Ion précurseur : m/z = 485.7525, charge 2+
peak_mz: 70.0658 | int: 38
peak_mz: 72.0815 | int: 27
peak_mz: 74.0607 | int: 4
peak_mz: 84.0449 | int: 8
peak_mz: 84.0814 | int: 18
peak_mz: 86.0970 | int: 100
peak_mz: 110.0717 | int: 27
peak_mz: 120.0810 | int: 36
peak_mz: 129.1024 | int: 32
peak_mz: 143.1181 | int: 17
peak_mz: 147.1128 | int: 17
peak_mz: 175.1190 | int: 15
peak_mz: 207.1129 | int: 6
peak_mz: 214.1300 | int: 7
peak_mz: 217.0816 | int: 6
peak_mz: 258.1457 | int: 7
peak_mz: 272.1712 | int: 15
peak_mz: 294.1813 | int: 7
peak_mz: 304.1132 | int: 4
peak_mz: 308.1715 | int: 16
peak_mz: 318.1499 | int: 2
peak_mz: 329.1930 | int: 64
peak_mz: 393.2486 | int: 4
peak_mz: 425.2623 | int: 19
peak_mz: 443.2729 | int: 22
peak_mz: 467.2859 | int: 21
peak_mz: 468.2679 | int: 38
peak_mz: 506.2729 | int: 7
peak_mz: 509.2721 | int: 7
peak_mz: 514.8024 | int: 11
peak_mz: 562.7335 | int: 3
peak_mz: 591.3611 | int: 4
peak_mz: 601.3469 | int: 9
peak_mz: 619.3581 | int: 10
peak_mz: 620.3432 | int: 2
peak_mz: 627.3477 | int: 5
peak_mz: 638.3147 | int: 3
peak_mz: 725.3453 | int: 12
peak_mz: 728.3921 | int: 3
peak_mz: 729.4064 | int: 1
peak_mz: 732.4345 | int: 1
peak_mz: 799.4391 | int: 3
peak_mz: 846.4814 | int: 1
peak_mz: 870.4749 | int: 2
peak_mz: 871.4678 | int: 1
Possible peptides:
1) GNATSFVFK [firm]
Modified residues: none; Elemental formula: C45H67N11O13; Theoretical neutral mass: 969.4920 Da; Intensity explained: 24%; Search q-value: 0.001; From protein: Poly(ADP-ribose) glycohydrolase (Parg, O88622); Residues: 68-76; Protein's organism: Mus musculus
Peak labels: 147.1128 (y1) | 294.1813 (y2) | 393.2486 (y3) | 627.3477 (y5) | 728.3921 (y6) | 799.4391 (y7) | 129.1024 (y1-H2O) | 72.0815 (imm. V) | 74.0607 (imm. T) | 84.0814 (imm. K-NH3) | 120.0810 (imm. F)

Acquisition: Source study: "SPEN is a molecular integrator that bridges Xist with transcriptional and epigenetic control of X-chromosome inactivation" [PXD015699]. Sampled organism(s): Mus musculus. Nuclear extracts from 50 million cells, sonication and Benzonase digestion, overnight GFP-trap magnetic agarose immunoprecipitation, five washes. Proteolysis was carried out with trypsin. Fragmentation by HCD; spectra measured on Q Exactive HF-X.